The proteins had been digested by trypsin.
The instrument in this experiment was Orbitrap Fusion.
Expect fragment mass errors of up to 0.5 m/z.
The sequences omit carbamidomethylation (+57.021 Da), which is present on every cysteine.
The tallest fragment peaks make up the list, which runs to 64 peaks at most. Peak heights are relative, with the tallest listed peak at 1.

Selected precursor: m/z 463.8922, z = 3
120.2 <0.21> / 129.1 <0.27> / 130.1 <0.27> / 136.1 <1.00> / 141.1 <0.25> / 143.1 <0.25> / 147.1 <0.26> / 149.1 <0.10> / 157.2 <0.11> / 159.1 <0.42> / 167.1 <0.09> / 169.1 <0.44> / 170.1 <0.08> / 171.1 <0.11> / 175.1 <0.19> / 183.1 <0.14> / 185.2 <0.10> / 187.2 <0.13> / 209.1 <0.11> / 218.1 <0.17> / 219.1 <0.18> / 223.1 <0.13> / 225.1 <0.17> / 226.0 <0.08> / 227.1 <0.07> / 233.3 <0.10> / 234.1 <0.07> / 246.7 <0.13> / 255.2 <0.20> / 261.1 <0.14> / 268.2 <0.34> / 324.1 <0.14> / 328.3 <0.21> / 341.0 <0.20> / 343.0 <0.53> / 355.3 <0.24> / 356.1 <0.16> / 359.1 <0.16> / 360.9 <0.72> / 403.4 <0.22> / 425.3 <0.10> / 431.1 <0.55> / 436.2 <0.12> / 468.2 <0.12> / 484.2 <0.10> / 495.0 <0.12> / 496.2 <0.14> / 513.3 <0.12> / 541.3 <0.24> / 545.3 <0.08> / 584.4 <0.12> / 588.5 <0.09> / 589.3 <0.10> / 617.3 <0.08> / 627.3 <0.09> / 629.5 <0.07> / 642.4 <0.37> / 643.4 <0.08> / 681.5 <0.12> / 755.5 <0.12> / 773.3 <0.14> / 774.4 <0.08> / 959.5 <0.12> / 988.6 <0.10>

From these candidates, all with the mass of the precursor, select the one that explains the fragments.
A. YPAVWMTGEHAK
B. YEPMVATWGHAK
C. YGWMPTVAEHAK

YPAVWMTGEHAK, labeled A. How many b and y ions does each candidate match? 11 for A, 3 for B and 5 for C.

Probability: 0.99
Fragment annotation: 129.1 = y1-H2O, 136.1 = imm. Y, 147.1 = y1, 159.1 = imm. W, 218.1 = y2, 261.1 = b2, 355.3 = y3, 425.3 = b7^2+, 431.1 = b4, 484.2 = y4, 541.3 = y5, 589.3 = a5, 617.3 = b5, 642.4 = y6, 643.4 = y6 M+1, 773.3 = y7, 774.4 = y7 M+1, 959.5 = y8